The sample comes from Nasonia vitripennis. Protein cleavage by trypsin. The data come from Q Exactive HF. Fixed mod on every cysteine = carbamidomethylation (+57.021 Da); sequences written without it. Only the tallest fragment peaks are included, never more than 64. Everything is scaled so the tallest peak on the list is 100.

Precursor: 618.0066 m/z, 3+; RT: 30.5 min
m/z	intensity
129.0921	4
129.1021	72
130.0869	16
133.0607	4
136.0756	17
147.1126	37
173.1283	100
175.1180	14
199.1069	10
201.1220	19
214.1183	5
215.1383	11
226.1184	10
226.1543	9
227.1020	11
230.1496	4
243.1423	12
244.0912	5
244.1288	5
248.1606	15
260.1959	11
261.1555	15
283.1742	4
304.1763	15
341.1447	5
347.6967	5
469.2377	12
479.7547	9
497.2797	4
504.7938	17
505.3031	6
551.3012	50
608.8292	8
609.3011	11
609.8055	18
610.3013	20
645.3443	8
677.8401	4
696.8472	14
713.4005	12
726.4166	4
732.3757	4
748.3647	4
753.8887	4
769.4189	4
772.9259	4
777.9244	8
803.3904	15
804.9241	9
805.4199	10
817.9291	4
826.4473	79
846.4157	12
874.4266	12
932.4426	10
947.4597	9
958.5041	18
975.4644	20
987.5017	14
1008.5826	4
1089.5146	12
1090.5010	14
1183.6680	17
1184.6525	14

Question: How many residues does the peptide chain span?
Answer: 16 residues long.

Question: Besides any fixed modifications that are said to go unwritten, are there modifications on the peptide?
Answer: Negative.

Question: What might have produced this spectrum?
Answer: SLPENKPKPLTEEELK
Match confidence: 99%

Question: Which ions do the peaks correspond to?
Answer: 173.1283: a2, 826.4473: y14^2, 129.1021: y1-H2O, 551.3012: y14^3, 147.1126: y1, 201.1220: b2, 958.5041: y8, 1183.6680: y10, 130.0869: y1-NH3, 469.2377: internal PENK, 713.4005: y12^2, 260.1959: y2, 479.7547: y8^2, 777.9244: y13^2, 341.1447: internal PEN, 748.3647: y6, 769.4189: y13-NH3^2, 817.9291: y14-NH3^2
Probably co-isolated: RFPPFSNENK [z=2] - 261.1555: y2, 304.1763: b2, 645.3443: b5, 732.3757: b6, 932.4426: y8, 975.4644: b8, 1089.5146: b9